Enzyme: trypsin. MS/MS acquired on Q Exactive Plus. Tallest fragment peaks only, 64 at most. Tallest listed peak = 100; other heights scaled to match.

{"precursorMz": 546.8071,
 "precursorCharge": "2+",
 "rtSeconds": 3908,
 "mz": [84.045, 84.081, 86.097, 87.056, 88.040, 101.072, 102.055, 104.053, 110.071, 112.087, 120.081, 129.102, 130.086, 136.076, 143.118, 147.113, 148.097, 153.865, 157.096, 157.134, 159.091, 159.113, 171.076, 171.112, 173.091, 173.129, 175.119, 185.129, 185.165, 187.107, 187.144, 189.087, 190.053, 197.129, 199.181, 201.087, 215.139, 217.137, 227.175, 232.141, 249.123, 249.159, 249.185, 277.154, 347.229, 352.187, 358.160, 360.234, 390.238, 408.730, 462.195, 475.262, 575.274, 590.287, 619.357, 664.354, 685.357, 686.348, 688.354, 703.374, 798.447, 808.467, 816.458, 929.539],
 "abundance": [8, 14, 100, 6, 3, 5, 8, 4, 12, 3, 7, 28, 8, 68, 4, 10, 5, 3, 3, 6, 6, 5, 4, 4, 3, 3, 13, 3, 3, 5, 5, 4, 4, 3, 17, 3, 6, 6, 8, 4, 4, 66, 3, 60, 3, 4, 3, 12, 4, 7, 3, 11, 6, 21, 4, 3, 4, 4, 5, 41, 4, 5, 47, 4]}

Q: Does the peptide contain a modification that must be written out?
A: Modifications to report: none.

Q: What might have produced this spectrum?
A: YLILDDGRK - very high, 99%

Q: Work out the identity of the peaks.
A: {"147.113": "y1", "360.234": "y3", "475.262": "y4", "590.287": "y5", "703.374": "y6", "352.187": "y6++", "816.458": "y7", "408.730": "y7++", "929.539": "y8", "277.154": "b2", "390.238": "b3", "129.102": "y1-H2O", "130.086": "y1-NH3", "685.357": "y6-H2O", "686.348": "y6-NH3", "798.447": "y7-H2O", "249.159": "a2", "199.181": "internal LI-CO", "227.175": "internal LI", "84.081": "Imm-K-NH3", "86.097": "Imm-L/I", "88.040": "Imm-D", "112.087": "Imm-R-NH3", "136.076": "Imm-Y"}

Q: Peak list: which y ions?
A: y1, y3, y4, y5, y6, y7 and y8.